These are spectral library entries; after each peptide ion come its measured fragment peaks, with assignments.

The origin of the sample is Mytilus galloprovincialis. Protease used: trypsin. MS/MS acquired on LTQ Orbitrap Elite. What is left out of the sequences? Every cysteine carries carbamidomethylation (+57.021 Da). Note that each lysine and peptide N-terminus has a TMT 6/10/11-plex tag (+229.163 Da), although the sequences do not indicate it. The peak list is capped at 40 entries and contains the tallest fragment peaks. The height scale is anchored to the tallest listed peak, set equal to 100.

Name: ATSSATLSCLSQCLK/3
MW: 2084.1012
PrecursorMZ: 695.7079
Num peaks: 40
110.071 24
120.081 32
133.043 18 imm C(cam)
136.076 15
159.092 8
175.119 10
230.170 52 intact tag
248.181 11
251.247 73
253.242 60
253.254 7
257.255 77
259.261 7
261.269 88
306.159 8
376.276 57 y1
489.360 44 y2
491.247 11
558.308 6 b4-H2O
576.319 27 b4
610.352 8
619.362 9 a5
638.345 8
647.357 58 b5
649.391 53 y3
704.374 8
720.407 10 a6
730.392 48 b6-H2O
748.404 100 b6
760.422 15 y4-NH3
777.451 22 y4
847.464 6
861.490 23 b7
864.481 56 y5
930.512 21 b8-H2O
948.521 25 b8
977.564 15 y6
1017.541 11
1080.553 10 a9
1108.541 12 b9
Conf.: firm

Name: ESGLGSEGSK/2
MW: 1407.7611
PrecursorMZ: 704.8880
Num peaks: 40
136.076 25
188.160 4
230.170 38 intact tag
237.123 5
247.107 4
253.242 58
255.261 54
259.274 76
261.269 89
265.118 4
331.218 9 a1
351.310 5
359.213 10 b1
376.275 10 y1
446.244 5 b2
473.328 30
503.266 7 b3
520.328 10 y3
588.354 7 a4
605.318 4
616.350 8 b4
673.370 6 b5
736.400 6 y5
793.425 17 y6
835.491 5
861.447 9 a7
889.452 8 b7
894.433 4
963.529 5 y8
982.470 4
1050.566 18 y9
1051.508 5
1179.602 11
1233.623 10
1236.636 4
1250.645 23
1251.645 100
1253.644 19
1300.422 4
1408.765 16 parent
Conf.: firm

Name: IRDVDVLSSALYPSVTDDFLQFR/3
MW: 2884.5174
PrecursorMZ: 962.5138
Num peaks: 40
136.076 12 imm Y
185.092 5 PS internal
230.170 5 intact tag
251.248 6
253.242 6
255.261 5
322.188 4 y2
467.547 4
710.399 9 y5
794.941 4
825.426 13 y6
826.419 6
828.477 12 b5
829.764 4
910.679 4
927.546 6 b6
940.446 9 y7
1036.473 5
1036.723 4
1041.504 21 y8
1140.565 16 y9
1148.806 4
1183.283 5
1196.671 5 b9-H2O
1214.691 10 b9
1227.598 14 y10
1257.734 27 a10
1285.723 24 b10
1324.655 100 y11
1326.648 9
1370.813 18 a11
1398.803 10 b11
1433.508 6
1466.018 6
1474.099 6
1487.708 13 y12
1533.863 23
1550.890 6
1641.220 6
1660.650 7
Conf.: firm

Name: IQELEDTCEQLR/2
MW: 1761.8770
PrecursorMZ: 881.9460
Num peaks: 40
133.043 3 imm C(cam)
175.119 12 y1
188.160 5
230.170 44 intact tag
253.242 23
255.249 3
255.261 23
257.255 30
258.109 4 QE internal
259.274 27
315.260 13 a1
343.254 11 b1
416.263 6 y3
471.314 8 b2
572.360 4 a3
600.355 23 b3
685.445 4 a4
713.439 16 b4
762.356 3
806.384 41 y6
842.482 10 b5
921.410 12 y7
957.510 23 b6
1040.546 4 b7-H2O
1050.449 5 y8
1058.556 6 b7
1163.538 17 y9
1190.584 4
1292.580 15 y10
1319.637 4
1402.626 6 y11-H2O
1403.607 13 y11-NH3
1420.642 25 y11
1533.719 20
1587.733 19
1590.712 5
1591.736 4
1604.760 12
1605.760 100
1607.763 9
Conf.: firm

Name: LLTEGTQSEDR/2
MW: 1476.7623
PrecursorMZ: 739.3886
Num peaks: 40
101.071 4 imm Q
102.056 4 imm E
158.093 3 y1-NH3
175.119 30 y1
186.154 3
188.160 5
230.170 39 intact tag
253.242 33
257.255 36
261.268 46
290.146 12 y2
315.259 12 a1
343.254 16 b1
428.262 3
456.340 9 b2
557.389 8 b3
668.417 3 b4-H2O
686.430 7 b4
743.450 9 b5
792.349 18 y7
816.505 4 a6
844.499 5 b6
921.389 3 y8
972.559 4 b7
1022.441 21 y9
1135.525 33 y10
1248.611 14
1275.619 4
1276.613 6
1278.655 3
1296.184 3
1302.622 5
1303.641 19
1305.631 7
1319.646 22
1320.643 100
1322.650 16
1343.130 3
1371.787 3
1433.590 3
Conf.: firm